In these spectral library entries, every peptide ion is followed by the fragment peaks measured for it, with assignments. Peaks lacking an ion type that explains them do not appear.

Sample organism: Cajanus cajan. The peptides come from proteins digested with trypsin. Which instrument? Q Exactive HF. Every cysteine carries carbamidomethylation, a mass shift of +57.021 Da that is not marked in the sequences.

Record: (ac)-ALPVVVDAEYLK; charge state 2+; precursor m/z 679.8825
130.086(72) y1-17
136.075(87) imm Y
147.113(74) y1
169.134(999) int. PV-28
197.128(647) int. PV
260.197(63) y2
296.197(353) a3
314.171(48) int. VVD
324.192(96) b3
364.149(72) int. AEY
395.264(75) a4
423.259(275) b4
479.177(68) int. DAEY
510.296(57) int. PVVVD
552.302(92) y4
623.339(259) y5
738.367(241) y6
837.433(467) y7
936.504(975) b9
1035.572(307) y9
1132.623(316) y10
Conf.: high, 99%

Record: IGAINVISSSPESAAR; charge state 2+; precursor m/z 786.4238
171.113(137) b2
175.119(46) y1
186.124(55) int. NV-28
214.119(64) int. NV
214.155(19) a3
228.135(91) int. IN
242.150(265) b3
299.172(46) int. AIN
327.203(77) int. INV
327.239(104) a4
355.234(28) b4
356.193(72) int. GAIN
398.240(24) int. AINV
404.225(84) y4
452.251(97) b5-17
469.277(41) b5
540.350(23) a6
551.319(72) b6-17
568.346(85) b6
613.292(35) y6-17
630.321(145) y6
717.353(107) y7
804.385(221) y8
873.407(23) y9-18
874.392(23) y9-17
891.417(777) y9
986.490(40) y10-18
1004.501(999) y10
1103.570(263) y11
1199.599(19) y12-18
1200.588(28) y12-17
1217.612(473) y12
1330.697(21) y13
Conf.: high, 99%

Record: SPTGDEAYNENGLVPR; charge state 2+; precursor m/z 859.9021
136.075(41) imm Y
157.097(477) a2
158.093(54) y1-17
159.076(38) int. TG
171.112(111) int. GL
173.056(37) int. GD
175.119(642) y1
181.097(35) int. PT-18
185.092(306) b2
199.108(48) int. PT
255.145(163) y2-17
256.092(37) int. TGD-18
256.129(53) int. PTG
268.129(141) b3-18
272.172(865) y2
274.103(101) int. TGD
286.139(120) b3
325.151(58) b4-18
343.160(41) b4
371.156(346) int. PTGD
371.240(285) y3
373.136(36) int. GDEA
440.176(144) b5-18
458.188(283) b5
500.198(49) int. PTGDE
541.346(379) y5
559.234(35) a6
569.222(114) b6-18
587.230(123) b6
630.273(43) a7
640.257(51) b7-18
655.388(300) y6
658.267(122) b7
784.430(261) y7
803.315(39) b8-18
816.385(44) y15^2
881.448(41) y8-17
898.475(709) y8
1044.519(39) y9-17
1061.538(999) y9
1115.547(42) y10-17
1132.576(740) y10
1243.605(50) y11-18
1244.588(39) y11-17
1261.617(467) y11
1376.645(291) y12
1433.665(638) y13
1517.687(42) y14-17
1534.713(551) y14
Conf.: high, 99%

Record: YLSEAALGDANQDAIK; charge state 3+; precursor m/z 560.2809
130.086(224) y1-17
136.076(999) imm Y
147.113(345) y1
249.160(523) a2
260.197(106) y2
270.109(203) int. SEA-18
272.123(37) int. EAA
277.154(159) b2
286.140(120) int. LGD
288.119(587) int. SEA
315.130(113) int. QDA
331.234(137) y3
358.136(129) int. NQD
359.156(175) int. SEAA
428.212(38) int. QDAI
429.173(213) int. DANQ
446.261(196) y4
546.257(55) b5-18
556.310(47) y5-18
557.291(169) y5-17
564.267(104) b5
574.322(173) y5
607.308(100) a6
617.292(241) b6-18
635.308(305) b6
671.337(107) y6-17
688.361(511) y6
759.400(316) y7
874.427(227) y8
913.443(59) y9-18
914.423(57) y9-17
931.448(769) y9
1115.574(44) y11
Conf.: high, 99%

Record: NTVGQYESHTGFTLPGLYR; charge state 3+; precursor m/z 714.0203
136.076(88) imm Y
175.119(132) y1
186.087(154) int. GQ
188.103(357) a2
197.103(37) int. SH-28
198.087(324) b2-18
199.071(46) b2-17
216.098(365) b2
225.098(136) int. SH
239.114(40) int. HT
268.165(61) int. LPG
285.155(75) int. VGQ
293.112(55) int. YE
297.155(164) b3-18
298.139(38) b3-17
303.174(67) y5^2
315.166(83) b3
321.155(40) y2-17
326.147(39) int. SHT
349.150(66) int. GQY
431.228(35) int. PGLY
508.287(107) y4
588.313(147) y5-17
605.340(999) y5
622.330(93) y11-18^2
631.337(72) y11^2
665.847(45) y12-18^2
674.854(53) y12^2
718.424(158) y6
730.374(46) y13-18^2
811.901(60) y14-18^2
819.472(299) y7
820.906(70) y14^2
875.927(36) y15-18^2
876.427(46) y15-17^2
904.440(114) y16-18^2
913.446(142) y16^2
913.949(195) y16^2 iso1
953.976(46) y17-18^2
962.978(79) y17^2
966.542(147) y8
1023.562(641) y9
1106.603(62) y10-18
1124.609(655) y10
1261.667(224) y11
1330.692(48) y12-18
1348.700(238) y12
1477.744(83) y13
1640.801(62) y14
Conf.: high, 99%

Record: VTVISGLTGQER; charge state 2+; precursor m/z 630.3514
158.093(19) y1-17
159.076(19) int. TG
173.129(130) a2
175.119(125) y1
183.113(248) b2-18
185.165(128) int. VI-28
201.123(221) b2
213.159(23) int. VI
215.139(57) int. LT
258.145(12) int. ISG
282.181(370) b3-18
287.135(42) y2-17
296.197(70) int. TVI-18
300.191(68) b3
304.163(15) y2
314.207(25) int. TVI
359.191(13) int. SGLT
416.178(13) int. TGQE
489.240(97) y4
573.265(13) y5-17
590.289(151) y5
703.372(85) y6
743.372(16) y7-17
760.394(387) y7
829.414(53) y8-18
830.402(42) y8-17
847.428(999) y8
942.496(23) y9-18
960.511(536) y9
1059.578(221) y10
1160.627(24) y11
Conf.: high, 99%